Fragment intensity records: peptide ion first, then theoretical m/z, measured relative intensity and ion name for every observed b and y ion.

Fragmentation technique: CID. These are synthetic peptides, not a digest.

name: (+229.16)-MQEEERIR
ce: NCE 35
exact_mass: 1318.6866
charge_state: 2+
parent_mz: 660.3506
mz_values: [288.203,361.211,444.304,489.269,516.753,573.347,618.312,702.389,747.354,831.432,876.397,959.490,1032.498,1145.582]
intensity_values: [21,21,58,21,37,100,68,32,95,11,74,11,16,26]
ion: ["y2","b1","y3","b2","b6++","y4","b3","y5","b4","y6","b5","y7","b6","b7"]

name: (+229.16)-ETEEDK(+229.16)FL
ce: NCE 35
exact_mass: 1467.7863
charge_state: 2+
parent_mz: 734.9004
mz_values: [359.213,460.260,505.274,589.303,595.819,636.428,669.353,718.346,751.455,833.373,880.498,1009.540,1110.588]
intensity_values: [13,5,5,14,25,91,32,11,11,100,14,6,20]
ion: ["b1","b2","y6++","b3","b6++","y3","b7++","b4","y4","b5","y5","y6","y7"]

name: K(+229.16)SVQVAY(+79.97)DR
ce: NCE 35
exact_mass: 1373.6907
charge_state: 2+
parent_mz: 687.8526
mz_values: [290.146,336.716,386.250,416.173,421.768,445.297,465.708,509.224,533.176,543.283,544.366,600.797,604.213,672.424,703.281,771.493,831.340,842.530,930.408,1017.440,1085.559,1200.586]
intensity_values: [6,2,3,5,4,32,1,1,20,7,34,9,46,62,27,65,4,51,38,13,14,100]
ion: ["y2","b4++","b5++","y6++","b6++","b2","y7++","y8++","y3","b7++","b3","b8++","y4","b4","y5","b5","y6","b6","y7","y8","b7","b8"]

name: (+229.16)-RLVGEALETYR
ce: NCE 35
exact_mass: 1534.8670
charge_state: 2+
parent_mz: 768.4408
mz_values: [338.182,341.182,386.271,392.748,428.266,439.230,484.808,499.355,519.267,549.329,568.273,575.809,598.424,599.853,655.445,681.357,752.394,784.488,855.525,881.436,938.458,968.609,1037.526,1097.652,1150.610,1198.699,1361.763]
intensity_values: [6,2,28,9,11,68,13,6,2,32,11,4,11,32,17,55,100,57,15,4,26,19,32,92,81,13,40]
ion: ["y2","y5++","b1","b5++","b6++","y3","b7++","b2","y9++","b8++","y4","y10++","b3","b9++","b4","y5","y6","b5","b6","y7","y8","b7","y9","b8","y10","b9","b10"]

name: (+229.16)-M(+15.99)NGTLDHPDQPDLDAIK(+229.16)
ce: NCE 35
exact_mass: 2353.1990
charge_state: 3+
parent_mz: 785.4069
mz_values: [376.276,377.206,489.360,500.797,507.747,556.274,560.397,564.827,613.787,622.340,649.318,670.867,675.424,677.817,726.343,739.396,762.402,788.508,840.398,853.452,877.429,897.912,903.535,932.486,933.430,989.973,1000.588,1014.488,1111.540,1128.646,1226.567,1243.673,1340.726]
intensity_values: [50,12,25,12,19,19,62,6,56,12,6,69,25,44,19,31,12,6,19,6,31,25,12,12,19,19,100,56,12,19,12,6,25]
ion: ["y1","b1","y2","y7++","b7++","b8++","y3","y8++","b9++","y9++","b4","y10++","y4","b10++","b11++","y11++","b5","y5","b13++","y13++","b6","b14++","y6","y15++","b15++","b16++","y7","b7","b8","y8","b9","y9","y10"]

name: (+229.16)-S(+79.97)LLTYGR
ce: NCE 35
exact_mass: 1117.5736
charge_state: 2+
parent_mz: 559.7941
mz_values: [175.119,232.140,248.629,395.204,397.169,496.251,510.253,609.336,623.337,722.420,724.384,887.448,944.469]
intensity_values: [13,12,3,47,36,95,100,31,54,68,5,5,13]
ion: ["y1","y2","y4++","y3","b1","y4","b2","y5","b3","y6","b4","b5","b6"]

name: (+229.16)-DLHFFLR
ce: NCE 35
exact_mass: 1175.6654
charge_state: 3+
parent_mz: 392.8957
mz_values: [175.119,288.203,291.674,298.174,345.197,360.203,371.708,416.745,435.271,445.242,458.281,501.784,582.340,595.340]
intensity_values: [3,7,6,45,70,13,13,100,34,4,35,1,67,15]
ion: ["y1","y2","y4++","b3++","b1","y5++","b4++","y6++","y3","b5++","b2","b6++","y4","b3"]

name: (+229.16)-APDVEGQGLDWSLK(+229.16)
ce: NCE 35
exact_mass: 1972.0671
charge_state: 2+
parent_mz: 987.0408
mz_values: [301.207,376.276,489.360,513.287,576.392,612.355,730.901,741.398,762.471,798.419,836.941,877.498,926.478,990.582,1047.604,1096.584,1175.662,1211.611,1232.684,1361.726,1397.690,1460.795,1484.722,1575.822,1597.806,1672.874]
intensity_values: [11,17,11,48,16,9,1,26,100,6,18,18,14,3,23,9,2,77,34,11,6,33,5,1,6,30]
ion: ["b1","y1","y2","b3","y3","b4","y11++","b5","y4","b6","y13++","y5","b7","y6","y7","b9","y8","b10","y9","y10","b11","y11","b12","y12","b13","y13"]

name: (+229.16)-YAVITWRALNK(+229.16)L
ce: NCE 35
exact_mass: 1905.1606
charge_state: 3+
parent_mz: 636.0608
mz_values: [393.234,394.266,464.271,472.316,489.360,560.329,563.339,565.356,595.848,603.403,615.880,652.390,672.422,676.423,709.411,716.487,721.956,757.474,777.471,787.524,888.040,963.550,1230.752,1343.836]
intensity_values: [24,7,39,15,24,33,52,22,4,52,22,4,26,54,11,33,39,100,52,67,2,4,2,2]
ion: ["b1","y5++","b2","y6++","y2","b7++","b3","y7++","b8++","y3","y8++","b9++","y9++","b4","b10++","y4","y10++","y11++","b5","y5","b11++","b6","y8","y9"]

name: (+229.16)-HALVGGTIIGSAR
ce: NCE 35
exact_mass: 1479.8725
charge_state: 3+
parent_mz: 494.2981
mz_values: [175.119,219.637,246.156,252.150,276.179,308.692,325.713,333.188,354.224,359.216,367.229,382.734,387.727,390.210,416.238,433.258,438.266,465.772,489.800,503.294,546.342,551.350,557.833,574.853,616.378,618.369,650.419,653.888,707.440,717.425,764.462,774.447,831.468,865.509,930.537,978.593]
intensity_values: [1,2,3,2,16,3,31,11,17,2,3,11,1,78,2,52,12,10,2,100,58,32,1,21,16,7,13,2,5,3,3,6,13,5,2,2]
ion: ["y1","b2++","y2","y5++","b3++","y6++","b4++","y3","b5++","y7++","b1","b6++","y8++","y4","y9++","b7++","b2","y10++","b8++","y5","b9++","b3","y12++","b10++","y6","b11++","b4","b12++","b5","y7","b6","y8","y9","b7","y10","b8"]